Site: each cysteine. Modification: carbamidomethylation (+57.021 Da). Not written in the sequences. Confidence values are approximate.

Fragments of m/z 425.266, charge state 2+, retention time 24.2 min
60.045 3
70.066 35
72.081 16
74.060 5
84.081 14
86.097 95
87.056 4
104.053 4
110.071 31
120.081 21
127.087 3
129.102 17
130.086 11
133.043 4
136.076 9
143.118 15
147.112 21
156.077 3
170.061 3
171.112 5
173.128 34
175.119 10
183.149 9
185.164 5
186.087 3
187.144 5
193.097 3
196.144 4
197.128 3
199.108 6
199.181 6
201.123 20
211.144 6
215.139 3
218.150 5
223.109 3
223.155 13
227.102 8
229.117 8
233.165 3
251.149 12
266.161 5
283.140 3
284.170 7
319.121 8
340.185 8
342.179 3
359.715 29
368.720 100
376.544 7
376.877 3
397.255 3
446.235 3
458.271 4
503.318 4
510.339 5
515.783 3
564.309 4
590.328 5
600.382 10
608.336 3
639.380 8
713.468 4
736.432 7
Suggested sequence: LPELLHK (prob. 90%)
Elemental formula: C40H68N10O10
Calculated mass: 848.5120 Da
Bonds covered: 6 of 6
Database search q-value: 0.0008
From protein: Acetyl-CoA carboxylase (PSYICH_LOCUS350, A0A9P0CJ11)
Position in protein: 295-301
Protein's organism: Psylliodes chrysocephalus
Observed mass: 848.517 Da
Residues the ladder does not order: none
What each peak is:
368.720 → y6^2
86.097 → L/I immonium
70.066 → P immonium
110.071 → H immonium
359.715 → y6-H2O^2
147.112 → y1
129.102 → y1-H2O
84.081 → K-NH3 immonium
223.155 → int LH-CO
251.149 → int LH
130.086 → y1-NH3
183.149 → a2
639.380 → y5
227.102 → int PE
340.185 → b3
284.170 → y2
736.432 → y6
211.144 → b2
199.108 → int PE-CO
510.339 → y4
590.328 → int PELLH
266.161 → y2-H2O
397.255 → y3

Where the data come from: Organism: Psylliodes chrysocephalus. Recorded for this sample: material: whole body, adult females (pool of 4). Digest: trypsin. Instrument used: Q Exactive. Fragmentation used: HCD.